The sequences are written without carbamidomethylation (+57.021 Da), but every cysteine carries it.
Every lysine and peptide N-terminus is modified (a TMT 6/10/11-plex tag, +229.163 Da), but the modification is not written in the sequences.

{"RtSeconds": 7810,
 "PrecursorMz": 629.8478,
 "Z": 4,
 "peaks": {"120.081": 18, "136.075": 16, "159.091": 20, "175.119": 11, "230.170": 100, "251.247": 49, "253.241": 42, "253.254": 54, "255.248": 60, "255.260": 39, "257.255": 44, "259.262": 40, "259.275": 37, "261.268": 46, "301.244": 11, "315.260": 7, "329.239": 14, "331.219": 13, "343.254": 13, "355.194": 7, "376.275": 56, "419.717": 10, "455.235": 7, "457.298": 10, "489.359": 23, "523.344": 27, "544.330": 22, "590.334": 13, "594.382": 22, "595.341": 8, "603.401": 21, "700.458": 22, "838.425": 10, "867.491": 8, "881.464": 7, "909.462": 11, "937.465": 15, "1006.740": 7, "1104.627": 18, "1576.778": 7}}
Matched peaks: [(120.081, "imm(F)"), (136.075, "imm(Y)"), (230.170, "intact tag"), (301.244, "a1"), (329.239, "b1"), (376.275, "y1"), (457.298, "b2"), (489.359, "y2"), (544.330, "b3"), (603.401, "y3"), (700.458, "y4"), (937.465, "b6")]
Sequence: VQSMFDKYEETPNLK (firm)
PTMs: only the fixed ones | Molecular formula: C105[13C]12H185N22[15N]3O33S | Precursor error: +0.8 ppm | Matched intensity: 34% | Cleavages seen: 8 of 14 | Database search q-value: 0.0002 | Organism: Mytilus galloprovincialis | Order not fixed by the main ion series: M4-D6, K7-T11

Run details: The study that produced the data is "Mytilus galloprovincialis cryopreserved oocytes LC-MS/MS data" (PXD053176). The sample originates from Mytilus galloprovincialis. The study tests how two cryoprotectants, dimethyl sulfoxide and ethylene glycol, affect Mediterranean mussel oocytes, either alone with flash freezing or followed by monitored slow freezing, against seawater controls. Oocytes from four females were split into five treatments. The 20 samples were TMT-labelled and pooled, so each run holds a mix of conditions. The sample: material: oocytes; multiplexed conditions: seawater control, DMSO 1.5 M, ethylene glycol 1.5 M, each cryoprotectant with flash freezing or monitored slow freezing; fraction: 6. The proteins underwent trypsin digestion. The instrument used was LTQ Orbitrap Elite.